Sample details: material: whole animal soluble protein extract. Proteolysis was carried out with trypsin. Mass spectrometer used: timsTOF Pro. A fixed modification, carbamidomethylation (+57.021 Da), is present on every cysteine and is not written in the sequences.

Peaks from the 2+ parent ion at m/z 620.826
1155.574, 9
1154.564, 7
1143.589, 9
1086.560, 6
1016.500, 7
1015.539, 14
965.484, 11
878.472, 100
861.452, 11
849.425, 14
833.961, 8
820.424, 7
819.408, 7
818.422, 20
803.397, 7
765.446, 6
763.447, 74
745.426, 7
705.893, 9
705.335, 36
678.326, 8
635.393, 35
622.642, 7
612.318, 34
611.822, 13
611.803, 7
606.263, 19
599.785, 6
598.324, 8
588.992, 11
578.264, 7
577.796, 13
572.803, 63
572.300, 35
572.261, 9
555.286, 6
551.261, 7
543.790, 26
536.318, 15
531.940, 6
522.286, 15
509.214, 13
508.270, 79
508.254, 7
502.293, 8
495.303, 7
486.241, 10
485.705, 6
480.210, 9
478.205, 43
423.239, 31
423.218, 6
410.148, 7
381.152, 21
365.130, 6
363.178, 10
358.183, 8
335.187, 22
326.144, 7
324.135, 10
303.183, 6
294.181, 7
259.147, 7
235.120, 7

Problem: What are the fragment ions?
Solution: [(423.239, "y3 +FTR"), (536.318, "y4 +I"), (635.393, "y5 +V"), (763.447, "y6 +Q"), (878.472, "y7 +D"), (1015.539, "y8 +H"), (508.270, "y8++"), (1086.560, "y9 +A"), (543.790, "y9++"), (1143.589, "y10 +G"), (572.300, "y10++"), (363.178, "b4"), (478.205, "b5 +D"), (606.263, "b6 +Q"), (705.335, "b7 +V"), (818.422, "b8 +I"), (965.484, "b9 +F"), (745.426, "y6-H2O"), (861.452, "y7-NH3"), (578.264, "a6"), (611.822, "prec-H2O++"), (612.318, "prec-NH3++"), (381.152, "HDQ internal")]

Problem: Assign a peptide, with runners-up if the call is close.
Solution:
1) PGAHDQVIFTR: 99%

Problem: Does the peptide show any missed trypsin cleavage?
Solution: The peptide contains none.

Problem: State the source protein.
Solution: Aldehyde dehydrogenase domain-containing protein (EDS130_LOCUS2973, A0A813QAK7, Adineta ricciae), residues 157 to 167; number of other genes with the same peptide: 2.

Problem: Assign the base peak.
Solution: The ion at m/z 878.472 is y7, corresponding to the last 7 residues (DQVIFTR), charge 1+.